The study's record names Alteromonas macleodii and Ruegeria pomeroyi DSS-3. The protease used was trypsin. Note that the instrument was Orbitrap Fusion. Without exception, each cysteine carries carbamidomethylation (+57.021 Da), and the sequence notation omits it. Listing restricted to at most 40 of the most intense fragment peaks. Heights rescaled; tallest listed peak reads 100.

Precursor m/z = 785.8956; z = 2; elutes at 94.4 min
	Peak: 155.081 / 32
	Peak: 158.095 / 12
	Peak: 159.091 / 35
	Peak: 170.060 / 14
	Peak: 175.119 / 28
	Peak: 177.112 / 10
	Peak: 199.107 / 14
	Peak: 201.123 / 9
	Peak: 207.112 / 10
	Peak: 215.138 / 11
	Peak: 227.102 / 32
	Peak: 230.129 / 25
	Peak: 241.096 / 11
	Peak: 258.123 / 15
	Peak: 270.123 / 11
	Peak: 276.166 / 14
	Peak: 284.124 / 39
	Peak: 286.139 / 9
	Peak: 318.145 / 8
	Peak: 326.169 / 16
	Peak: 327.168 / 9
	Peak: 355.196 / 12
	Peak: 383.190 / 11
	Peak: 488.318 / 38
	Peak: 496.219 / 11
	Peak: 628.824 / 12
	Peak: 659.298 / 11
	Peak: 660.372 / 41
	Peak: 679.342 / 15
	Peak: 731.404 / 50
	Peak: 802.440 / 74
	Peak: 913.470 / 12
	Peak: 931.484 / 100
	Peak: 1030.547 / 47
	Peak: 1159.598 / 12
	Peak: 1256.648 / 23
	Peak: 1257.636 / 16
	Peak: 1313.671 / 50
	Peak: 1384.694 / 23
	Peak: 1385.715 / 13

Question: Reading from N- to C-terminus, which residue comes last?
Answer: The residue is arginine (R).

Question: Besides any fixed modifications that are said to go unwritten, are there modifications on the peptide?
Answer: The answer is no.

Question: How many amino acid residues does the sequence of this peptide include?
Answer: Number of residues: 15.

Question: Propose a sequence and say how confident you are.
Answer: WAGPEVEAAGDLVTR (almost certain, 99%)

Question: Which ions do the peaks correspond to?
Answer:
| m/z | ion |
|---|---|
| 155.081 | int GP |
| 158.095 | y1-17 |
| 159.091 | imm. W |
| 175.119 | y1 |
| 199.107 | int PE-28 |
| 201.123 | int VT |
| 227.102 | int PE |
| 230.129 | a2 |
| 258.123 | b2 |
| 276.166 | y2 |
| 284.124 | int GPE |
| 286.139 | int GDL |
| 326.169 | int PEV |
| 383.190 | int GPEV |
| 488.318 | y4 |
| 628.824 | y12^2 |
| 660.372 | y6 |
| 731.404 | y7 |
| 802.440 | y8 |
| 913.470 | y9-18 |
| 931.484 | y9 |
| 1030.547 | y10 |
| 1159.598 | y11 |
| 1256.648 | y12 |
| 1313.671 | y13 |
| 1384.694 | y14 |

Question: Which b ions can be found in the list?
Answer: b2.

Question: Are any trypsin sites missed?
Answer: No, none.